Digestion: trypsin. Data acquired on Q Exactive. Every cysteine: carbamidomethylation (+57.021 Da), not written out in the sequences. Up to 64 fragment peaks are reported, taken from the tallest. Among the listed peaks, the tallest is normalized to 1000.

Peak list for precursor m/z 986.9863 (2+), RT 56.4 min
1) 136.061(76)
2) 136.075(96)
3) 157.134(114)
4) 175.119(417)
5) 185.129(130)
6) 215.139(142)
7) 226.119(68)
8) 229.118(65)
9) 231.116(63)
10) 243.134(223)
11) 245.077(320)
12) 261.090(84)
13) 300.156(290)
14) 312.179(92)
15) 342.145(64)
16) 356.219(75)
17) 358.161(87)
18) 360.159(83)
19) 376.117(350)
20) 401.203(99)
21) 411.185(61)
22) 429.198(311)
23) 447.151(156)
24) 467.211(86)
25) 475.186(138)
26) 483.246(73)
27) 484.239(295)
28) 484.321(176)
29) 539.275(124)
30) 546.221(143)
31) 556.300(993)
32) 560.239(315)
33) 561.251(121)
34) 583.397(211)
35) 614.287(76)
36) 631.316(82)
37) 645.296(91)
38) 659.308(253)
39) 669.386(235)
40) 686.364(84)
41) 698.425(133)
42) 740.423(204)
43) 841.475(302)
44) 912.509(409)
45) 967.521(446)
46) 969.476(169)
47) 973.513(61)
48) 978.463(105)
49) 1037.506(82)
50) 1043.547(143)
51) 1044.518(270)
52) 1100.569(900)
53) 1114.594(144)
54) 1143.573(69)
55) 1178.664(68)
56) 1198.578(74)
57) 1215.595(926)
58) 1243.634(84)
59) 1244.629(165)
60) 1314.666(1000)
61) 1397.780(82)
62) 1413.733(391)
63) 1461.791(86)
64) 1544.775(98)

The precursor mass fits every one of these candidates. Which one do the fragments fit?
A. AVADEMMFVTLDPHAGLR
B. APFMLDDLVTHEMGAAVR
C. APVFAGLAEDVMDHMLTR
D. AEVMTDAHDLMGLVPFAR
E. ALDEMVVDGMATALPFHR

E = ALDEMVVDGMATALPFHR. Tally of matched b and y ions: 1 for A, 1 for B, 2 for C, 2 for D and 18 for E.

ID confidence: high
Marked peaks:
* 175.119 = y1
* 312.179 = y2
* 556.300 = y4
* 669.386 = y5
* 740.423 = y6
* 841.475 = y7
* 912.509 = y8
* 1043.547 = y9
* 1100.569 = y10
* 1215.595 = y11
* 1314.666 = y12
* 1413.733 = y13
* 1544.775 = y14
* 185.129 = b2
* 300.156 = b3
* 429.198 = b4
* 560.239 = b5
* 659.308 = b6
* 539.275 = y4-NH3
* 1198.578 = y11-NH3
* 411.185 = b4-H2O
* 157.134 = a2
* 401.203 = a4
* 631.316 = a6
* 229.118 = internal LD
* 231.116 = internal MV
* 245.077 = internal DE
* 261.090 = internal EM
* 358.161 = internal LDE
* 360.159 = internal EMV
* 376.117 = internal DEM
* 475.186 = internal DEMV